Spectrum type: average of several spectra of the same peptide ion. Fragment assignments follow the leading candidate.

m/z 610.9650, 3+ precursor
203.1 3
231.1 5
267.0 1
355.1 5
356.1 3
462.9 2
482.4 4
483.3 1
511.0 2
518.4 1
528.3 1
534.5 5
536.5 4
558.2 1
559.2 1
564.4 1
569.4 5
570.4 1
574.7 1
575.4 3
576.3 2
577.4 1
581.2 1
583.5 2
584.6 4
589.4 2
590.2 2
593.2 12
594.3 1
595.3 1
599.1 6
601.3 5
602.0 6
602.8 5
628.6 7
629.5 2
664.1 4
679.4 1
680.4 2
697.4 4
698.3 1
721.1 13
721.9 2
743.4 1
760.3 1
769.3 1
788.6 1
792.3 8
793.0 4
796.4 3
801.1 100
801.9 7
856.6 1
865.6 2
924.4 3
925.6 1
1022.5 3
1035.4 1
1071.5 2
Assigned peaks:
* 482.4 = y4
* 569.4 = y5 +S
* 697.4 = y6 +Q
* 796.4 = y7 +V
* 924.4 = y9 +GA
* 536.5 = y10^2 +F
* 593.2 = y11^2 +L
* 628.6 = y12^2 +A
* 664.1 = y13^2 +A
* 721.1 = y14^2 +N
* 801.1 = y15^2 +C(+57.02)
* 534.5 = y15^3
* 865.6 = y16^2 +E
* 231.1 = b2 +TE
* 203.1 = a2
* 792.3 = y15-H2O^2 or y15-NH3^2
* 483.3 = y4 13C
* 570.4 = y5 13C
* 698.3 = y6 13C
* 925.6 = y9 13C
Proposed peptide: TEC(+57.02)NAALFGAVQSPTHK
Certainty: near certain, 99%
Modifications: carbamidomethylation on C3
Calculated monoisotopic mass: 1829.8730 Da
Matched intensity: 67%
Cleavages seen: 12 of 16
Source protein: Homoisocitrate dehydrogenase (lys12, O14104)
Residues: 69-85
Residues whose order the peaks leave open: G9-A10, P14-K17

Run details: Sample origin: Schizosaccharomyces pombe. The spectra were recorded with CID fragmentation. Fragment tolerance: 0.5 m/z.